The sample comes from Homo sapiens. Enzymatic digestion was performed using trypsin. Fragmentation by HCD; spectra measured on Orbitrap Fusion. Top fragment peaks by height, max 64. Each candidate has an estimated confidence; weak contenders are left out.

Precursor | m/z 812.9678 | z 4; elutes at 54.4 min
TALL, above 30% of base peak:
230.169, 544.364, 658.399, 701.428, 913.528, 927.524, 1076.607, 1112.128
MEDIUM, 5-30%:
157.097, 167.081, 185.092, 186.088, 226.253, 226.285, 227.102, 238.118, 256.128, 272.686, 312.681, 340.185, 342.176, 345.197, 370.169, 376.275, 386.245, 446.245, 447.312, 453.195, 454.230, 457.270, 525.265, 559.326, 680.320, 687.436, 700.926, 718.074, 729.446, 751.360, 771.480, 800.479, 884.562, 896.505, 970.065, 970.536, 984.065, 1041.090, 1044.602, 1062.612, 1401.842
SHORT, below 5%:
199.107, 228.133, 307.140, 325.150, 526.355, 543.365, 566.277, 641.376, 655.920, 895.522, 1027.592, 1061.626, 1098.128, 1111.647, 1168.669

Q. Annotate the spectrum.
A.
- 376.275: y1
- 447.312: y2
- 544.364: y3
- 272.686: y3^2
- 729.446: y5
- 913.528: y7
- 457.270: y7^2
- 345.197: b1
- 446.245: b2
- 559.326: b3
- 658.399: b4
- 771.480: b5
- 884.562: b6
- 1044.602: b7
- 1401.842: b8
- 701.428: b8^2
- 927.524: b12^2
- 984.065: b13^2
- 1041.090: b14^2
- 1076.607: b15^2
- 1112.128: b16^2
- 526.355: y3-H2O
- 641.376: y4-NH3
- 895.522: y7-H2O
- 896.505: y7-NH3
- 157.097: PS-CO internal
- 167.081: PS-H2O internal
- 185.092: PS internal
- 186.088: NA internal
- 199.107: PE-CO internal
- 227.102: PE internal
- 228.133: LN internal
- 238.118: PSA-H2O internal
- 256.128: PSA internal
- 340.185: PEL internal
- 370.169: PSAN internal
- 453.195: PEPE internal
- 454.230: PELN internal
- 525.265: PELNA internal
- 566.277: PEPEL internal
- 680.320: PEPELN internal
- 230.169: whole tag

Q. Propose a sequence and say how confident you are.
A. (tmt)-DTIVLLC(cam)K(tmt)PEPELNAAIPSANPAK(tmt) (confidence 0.99)

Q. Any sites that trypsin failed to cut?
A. None present.

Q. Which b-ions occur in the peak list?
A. b1, b2, b3, b4, b5, b6, b7, b8, b12, b13, b14, b15 and b16.

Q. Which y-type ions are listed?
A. y1, y2, y3, y5 and y7.

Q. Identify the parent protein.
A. Programmed cell death 6-interacting protein (PDCD6IP, Q8WUM4), residues 518 to 541.